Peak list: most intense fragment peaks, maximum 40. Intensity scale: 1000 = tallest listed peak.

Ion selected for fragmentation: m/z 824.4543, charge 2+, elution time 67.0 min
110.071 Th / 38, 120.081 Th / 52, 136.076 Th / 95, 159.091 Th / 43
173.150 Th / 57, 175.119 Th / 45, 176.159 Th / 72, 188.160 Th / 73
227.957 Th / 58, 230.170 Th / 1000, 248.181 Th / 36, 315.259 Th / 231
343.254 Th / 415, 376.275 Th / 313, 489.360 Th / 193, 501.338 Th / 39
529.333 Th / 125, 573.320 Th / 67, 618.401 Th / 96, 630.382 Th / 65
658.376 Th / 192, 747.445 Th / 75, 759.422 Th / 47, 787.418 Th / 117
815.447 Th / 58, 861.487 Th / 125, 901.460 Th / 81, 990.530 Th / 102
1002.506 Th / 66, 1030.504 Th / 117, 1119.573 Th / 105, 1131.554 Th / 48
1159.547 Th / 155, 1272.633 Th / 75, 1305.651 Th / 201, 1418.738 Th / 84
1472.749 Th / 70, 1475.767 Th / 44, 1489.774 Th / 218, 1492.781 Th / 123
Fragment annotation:
376.275: y1 +K[TMT6plex]
489.360: y2 +L
618.401: y3 +E
747.445: y4 +E
861.487: y5 +N
990.530: y6 +E
1119.573: y7 +E
1305.651: y8 +W
343.254: b1 +[TMT6plex]-L
529.333: b2 +W
658.376: b3 +E
787.418: b4 +E
901.460: b5 +N
1030.504: b6 +E
1159.547: b7 +E
1272.633: b8 +L
315.259: a1
501.338: a2
630.382: a3
759.422: a4
1002.506: a6
1131.554: a7
815.447: parent-18^2
159.091: immonium W
230.170: whole tag
Candidate: [TMT6plex]-LWEENEELK[TMT6plex]
Confidence: firm
Chemical formula: C69[13C]8H120N14[15N]2O23
Intensity explained: 78%
Backbone bonds with an ion: 8 of 8
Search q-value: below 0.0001
Source protein: Lamin Dm0 (Lam, P08928)
Species: Drosophila melanogaster
Precursor neutral mass: 1646.894 Da
Stretches of unproven order: none

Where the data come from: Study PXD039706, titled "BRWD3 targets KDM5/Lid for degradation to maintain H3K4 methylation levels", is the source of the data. The biological material was derived from Drosophila melanogaster. Enzyme used for proteolysis: trypsin. Mass spectrometer Orbitrap Fusion, fragmentation HCD.